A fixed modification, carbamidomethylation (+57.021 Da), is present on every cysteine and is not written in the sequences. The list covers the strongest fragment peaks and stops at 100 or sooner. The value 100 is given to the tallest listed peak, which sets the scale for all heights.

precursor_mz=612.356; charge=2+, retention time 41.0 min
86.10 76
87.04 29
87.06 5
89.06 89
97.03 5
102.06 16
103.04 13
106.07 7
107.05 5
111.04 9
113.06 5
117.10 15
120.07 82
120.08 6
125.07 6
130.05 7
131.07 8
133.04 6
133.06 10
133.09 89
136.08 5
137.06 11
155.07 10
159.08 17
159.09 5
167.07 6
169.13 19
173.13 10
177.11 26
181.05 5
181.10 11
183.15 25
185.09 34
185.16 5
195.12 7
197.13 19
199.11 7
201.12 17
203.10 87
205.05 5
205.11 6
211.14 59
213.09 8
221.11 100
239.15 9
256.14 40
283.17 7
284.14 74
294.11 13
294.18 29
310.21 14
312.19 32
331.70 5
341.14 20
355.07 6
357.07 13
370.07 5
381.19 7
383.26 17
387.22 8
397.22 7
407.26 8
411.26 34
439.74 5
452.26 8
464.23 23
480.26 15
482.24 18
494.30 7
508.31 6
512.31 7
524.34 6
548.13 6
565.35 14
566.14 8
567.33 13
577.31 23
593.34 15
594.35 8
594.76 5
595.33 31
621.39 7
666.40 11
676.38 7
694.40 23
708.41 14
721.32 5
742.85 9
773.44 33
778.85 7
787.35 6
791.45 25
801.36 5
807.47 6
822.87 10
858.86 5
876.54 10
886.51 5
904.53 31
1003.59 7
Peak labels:
  86.10 L/I immonium
  102.06 y_1-H2O
  120.07 y_1
  159.09 W immonium
  183.15 a_2
  203.10 y_2-H2O
  211.14 b_2
  221.11 y_2
  294.18 int PVP
  310.21 b_3
  312.19 int PTL
  381.19 int PWP
  407.26 b_4
  411.26 int PTLV
  480.26 int PVPW
  482.24 int PWPT
  512.31 int PTLVT
  565.35 a_5
  577.31 int PVPWP
  593.34 b_5
  595.33 int PWPTL
  694.40 int PWPTLV
  773.44 b_7-H2O
  791.45 b_7
  876.54 a_8
  886.51 b_8-H2O
  904.53 b_8
Likeliest peptide: LPVPWPTLVTT, probability 99%
PTMs: none
Explained intensity: 46%
Backbone bonds with an ion: 8 of 10
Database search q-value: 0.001
Neutral mass: 1222.697 Da

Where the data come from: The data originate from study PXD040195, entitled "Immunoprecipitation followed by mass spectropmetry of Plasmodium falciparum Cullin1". The analysed material came from Plasmodium falciparum 3D7. Recorded for this sample: material: parasite lysate (asexual erythrocytic stages); genotype: GFP-expressing control; treatment: GFP-Trap immunoprecipitation; time: asynchronous culture; medium: RPMI 1640-albumax with human erythrocytes; extract: GFP-Trap eluate, in-gel tryptic digest. Enzymatic digestion was performed using trypsin. Instrument = Q Exactive HF; fragmentation = HCD.